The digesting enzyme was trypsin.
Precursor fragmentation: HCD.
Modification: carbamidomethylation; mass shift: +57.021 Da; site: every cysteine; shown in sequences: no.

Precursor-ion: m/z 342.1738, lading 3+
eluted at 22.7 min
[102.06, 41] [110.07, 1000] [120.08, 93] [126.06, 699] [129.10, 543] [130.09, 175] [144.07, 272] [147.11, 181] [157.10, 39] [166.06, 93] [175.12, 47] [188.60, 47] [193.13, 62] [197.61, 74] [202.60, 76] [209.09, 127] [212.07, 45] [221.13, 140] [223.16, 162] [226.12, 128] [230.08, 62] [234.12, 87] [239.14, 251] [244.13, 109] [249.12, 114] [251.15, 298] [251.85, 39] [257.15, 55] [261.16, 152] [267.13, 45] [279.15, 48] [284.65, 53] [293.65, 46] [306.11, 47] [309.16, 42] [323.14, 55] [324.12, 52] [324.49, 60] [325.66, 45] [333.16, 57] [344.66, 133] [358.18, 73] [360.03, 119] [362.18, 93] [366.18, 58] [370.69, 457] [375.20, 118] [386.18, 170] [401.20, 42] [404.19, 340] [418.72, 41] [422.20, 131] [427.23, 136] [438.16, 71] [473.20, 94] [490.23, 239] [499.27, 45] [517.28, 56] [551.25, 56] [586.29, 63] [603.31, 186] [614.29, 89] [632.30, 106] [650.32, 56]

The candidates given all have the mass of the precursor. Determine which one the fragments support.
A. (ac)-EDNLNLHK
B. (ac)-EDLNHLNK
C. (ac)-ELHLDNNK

Choose C, (ac)-ELHLDNNK. Matches (b and y ions) = 2 for A, 3 for B and 9 for C.

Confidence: 0.99
Peak assignments: imm. H = 110.07, y1-H2O+ = 129.10, y6++ = 370.69, b3-H2O+ = 404.19, int. LH = 251.15, a1+ = 144.07, y4+ = 490.23, y5+ = 603.31, y1+ = 147.11, y1-NH3+ = 130.09, int. LH-CO = 223.16, y2+ = 261.16, y7++ = 427.23, b3+ = 422.20, y3+ = 375.20, y2-NH3+ = 244.13, b5-H2O+ = 632.30, y4-NH3+ = 473.20, y6-NH3++ = 362.18, b3-H2O++ = 202.60, y3-NH3+ = 358.18, int. DN = 230.08, b4-H2O+ = 517.28, a2+ = 257.15, b2-H2O+ = 267.13, b5++ = 325.66, y7-NH3++ = 418.72, imm. E = 102.06